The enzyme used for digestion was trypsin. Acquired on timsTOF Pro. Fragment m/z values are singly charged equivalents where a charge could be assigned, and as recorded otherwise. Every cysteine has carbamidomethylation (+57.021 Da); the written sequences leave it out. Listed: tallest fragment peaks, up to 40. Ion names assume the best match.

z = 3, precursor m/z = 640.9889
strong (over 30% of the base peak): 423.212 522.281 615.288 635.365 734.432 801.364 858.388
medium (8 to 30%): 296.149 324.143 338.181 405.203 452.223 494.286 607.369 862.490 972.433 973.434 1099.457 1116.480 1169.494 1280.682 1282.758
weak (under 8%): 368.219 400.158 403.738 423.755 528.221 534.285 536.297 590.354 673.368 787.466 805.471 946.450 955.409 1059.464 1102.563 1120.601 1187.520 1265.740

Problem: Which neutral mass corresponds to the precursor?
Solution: The calculation (m/z − 1.00728) × 3 returns 1919.945 Da.

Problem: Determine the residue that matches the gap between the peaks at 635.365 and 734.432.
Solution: The interval measures 99.067 and matches valine (V), residue mass 99.068.

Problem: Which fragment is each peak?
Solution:
338.18	y2
452.22	y3
615.29	y4
801.36	y5
858.39	y6
972.43	y7
1059.46	y8
1116.48	y9
1187.52	y10
324.14	b2
423.21	b3
522.28	b4
635.37	b5
734.43	b6
805.47	b7
862.49	b8
955.41	y7-NH3
1099.46	y9-NH3
405.20	b3-H2O
787.47	b7-H2O
296.15	a2
494.29	a4
607.37	a5

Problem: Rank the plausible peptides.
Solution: HWVVIVAGSNGWYNYR [very strong, 99%]

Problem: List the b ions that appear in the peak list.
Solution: b2, b3, b4, b5, b6, b7 and b8.